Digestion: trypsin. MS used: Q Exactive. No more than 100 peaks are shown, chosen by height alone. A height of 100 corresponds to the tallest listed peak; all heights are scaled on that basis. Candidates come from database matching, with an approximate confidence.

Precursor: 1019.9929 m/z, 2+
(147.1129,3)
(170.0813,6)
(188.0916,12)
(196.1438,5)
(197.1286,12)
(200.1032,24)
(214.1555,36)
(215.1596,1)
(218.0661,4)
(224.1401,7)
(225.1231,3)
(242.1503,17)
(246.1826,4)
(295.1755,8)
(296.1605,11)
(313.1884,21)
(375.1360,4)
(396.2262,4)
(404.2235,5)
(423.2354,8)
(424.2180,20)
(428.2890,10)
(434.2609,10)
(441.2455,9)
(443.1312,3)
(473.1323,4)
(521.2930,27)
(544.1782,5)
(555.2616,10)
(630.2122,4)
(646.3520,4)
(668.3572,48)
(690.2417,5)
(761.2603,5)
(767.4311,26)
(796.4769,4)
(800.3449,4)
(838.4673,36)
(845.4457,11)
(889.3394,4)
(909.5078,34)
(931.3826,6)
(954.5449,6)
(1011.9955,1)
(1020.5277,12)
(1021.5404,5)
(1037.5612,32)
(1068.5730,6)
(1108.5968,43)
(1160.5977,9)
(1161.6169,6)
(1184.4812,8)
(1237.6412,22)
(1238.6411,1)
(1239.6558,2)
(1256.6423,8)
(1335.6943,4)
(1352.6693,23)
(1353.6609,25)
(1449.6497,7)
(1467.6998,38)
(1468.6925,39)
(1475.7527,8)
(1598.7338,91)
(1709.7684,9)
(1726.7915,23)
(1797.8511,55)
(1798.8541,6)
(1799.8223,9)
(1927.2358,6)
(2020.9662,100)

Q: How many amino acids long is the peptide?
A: The peptide has 19 residues.

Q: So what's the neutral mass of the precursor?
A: Take the m/z, subtract 1.00728, multiply what remains by 2, and you get 2037.971 Da.

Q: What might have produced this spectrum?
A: QIAQMDDEAQAAVFSSTVK
Match confidence: 0.99

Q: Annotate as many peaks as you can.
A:
147.1129: y(1) +K
246.1826: y(2) +V
434.2609: y(4) +ST
521.2930: y(5) +S
668.3572: y(6) +F
767.4311: y(7) +V
838.4673: y(8) +A
909.5078: y(9) +A
1037.5612: y(10) +Q
1108.5968: y(11) +A
1237.6412: y(12) +E
1352.6693: y(13) +D
1467.6998: y(14) +D
1598.7338: y(15) +M
1726.7915: y(16) +Q
242.1503: b(2) +QI
313.1884: b(3) +A
441.2455: b(4) +Q
931.3826: b(8)
1709.7684: y(16)-NH3
224.1401: b(2)-H2O
225.1231: b(2)-NH3
295.1755: b(3)-H2O
296.1605: b(3)-NH3
423.2354: b(4)-H2O
424.2180: b(4)-NH3
555.2616: b(5)-NH3
1184.4812: b(11)-NH3
214.1555: a(2)
200.1032: AQ internal
375.1360: QMD internal
215.1596: a(2) isotope
1238.6411: y(12) isotope
1353.6609: y(13) isotope
1468.6925: y(14) isotope
Probably co-isolated: VRELAVQSANSTNSQSDLDSIQAEITQR (3+, m/z 1020.85): y(3) 404.2235, y(5) 646.3520, y(7) 845.4457, b(10) 1068.5730, y(10) 1160.5977